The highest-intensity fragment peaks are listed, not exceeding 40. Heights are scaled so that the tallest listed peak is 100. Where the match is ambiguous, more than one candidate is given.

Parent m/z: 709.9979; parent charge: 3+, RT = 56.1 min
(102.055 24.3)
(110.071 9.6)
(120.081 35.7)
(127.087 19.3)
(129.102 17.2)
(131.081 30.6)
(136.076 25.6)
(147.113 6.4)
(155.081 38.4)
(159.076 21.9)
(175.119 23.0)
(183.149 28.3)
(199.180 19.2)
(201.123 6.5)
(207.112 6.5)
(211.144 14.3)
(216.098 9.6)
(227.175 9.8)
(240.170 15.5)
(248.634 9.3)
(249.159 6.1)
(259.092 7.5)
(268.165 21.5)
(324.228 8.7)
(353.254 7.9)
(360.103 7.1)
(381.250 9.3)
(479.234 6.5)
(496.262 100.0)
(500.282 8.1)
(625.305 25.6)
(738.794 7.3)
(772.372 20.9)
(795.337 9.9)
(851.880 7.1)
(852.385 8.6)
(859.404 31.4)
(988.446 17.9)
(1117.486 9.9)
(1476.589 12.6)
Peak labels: 175.12 -> y1 +R; 496.26 -> y4 +PSH; 248.63 -> y4 2+; 625.31 -> y5 +E; 772.37 -> y6 +F; 859.40 -> y7 +S; 988.45 -> y8 +E; 1117.49 -> y9 +E; 1476.59 -> y12 +DDE; 738.79 -> y12 2+; 795.34 -> y13 2+ +I; 851.88 -> y14 2+ +L; 159.08 -> b2 +SA; 216.10 -> b3 +G; 479.23 -> y4-NH3; 131.08 -> a2; 127.09 -> int. GP-CO; 155.08 -> int. GP; 183.15 -> int. PI-CO; 199.18 -> int. IL-CO; 211.14 -> int. PI; 227.18 -> int. IL; 259.09 -> int. EE; 268.17 -> int. GPI; 324.23 -> int. PIL; 360.10 -> int. DDE; 381.25 -> int. GPIL; 102.06 -> Imm-E; 110.07 -> Imm-H; 120.08 -> Imm-F; 852.39 -> y14 2+ isotope
Rank 1: SAGPILIDDEEESFEPSHR
Match confidence: high
Alternative assignments: none close
PTMs: none
Elemental formula: C91H138N24O35
Calculated monoisotopic mass: 2126.9756 Da
Error: -1.8 ppm
Intensity explained: 86%
Backbone bonds with an ion: 12 of 18
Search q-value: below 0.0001
Measured neutral mass: 2126.972 Da
Order not shown by the fragments: S1-A2, P4-I5, D8-E10, P16-H18

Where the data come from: Source organism: Drosophila melanogaster. Proteins were cut into peptides with trypsin. Spectra from Q Exactive, fragmentation method HCD.